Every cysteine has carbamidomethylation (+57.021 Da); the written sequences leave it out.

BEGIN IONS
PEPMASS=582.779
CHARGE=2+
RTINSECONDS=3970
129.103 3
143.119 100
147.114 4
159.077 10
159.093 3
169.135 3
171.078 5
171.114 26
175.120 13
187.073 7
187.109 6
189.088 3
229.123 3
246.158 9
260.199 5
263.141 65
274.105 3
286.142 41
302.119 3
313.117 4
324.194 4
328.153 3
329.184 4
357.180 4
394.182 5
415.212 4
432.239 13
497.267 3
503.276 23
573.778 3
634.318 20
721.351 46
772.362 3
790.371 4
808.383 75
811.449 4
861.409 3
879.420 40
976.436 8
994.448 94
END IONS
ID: GIN(deam)ASSMAWAR 99%
Monoisotopic mass: 1163.5393 Da
Matched intensity: 82%
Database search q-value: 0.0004
Measured neutral mass: 1163.543 Da
Order not fixed by the main ion series: G1-I2
Ions assigned: 175.120: y1 | 246.158: y2 | 432.239: y3 | 503.276: y4 | 634.318: y5 | 721.351: y6 | 808.383: y7 | 879.420: y8 | 994.448: y9 | 171.114: b2 | 286.142: b3 | 357.180: b4 | 415.212: y3-NH3 | 790.371: y7-H2O | 861.409: y8-H2O | 976.436: y9-H2O | 143.119: a2 | 329.184: a4 | 573.778: precursor-H2O^2+ | 159.077: int. AS | 187.073: int. N(deam)A | 274.105: int. N(deam)AS | 159.093: imm(W)

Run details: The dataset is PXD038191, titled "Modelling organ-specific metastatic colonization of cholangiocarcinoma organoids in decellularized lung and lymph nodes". The sample is from Homo sapiens. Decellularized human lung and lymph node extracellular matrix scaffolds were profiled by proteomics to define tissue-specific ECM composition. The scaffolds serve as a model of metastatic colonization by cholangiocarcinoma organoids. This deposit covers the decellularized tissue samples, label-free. Experimental condition: material: decellularized lung tissue. enzyme=trypsin. The peptide ions were fragmented by HCD; the mass spectrometer was Orbitrap Fusion Lumos.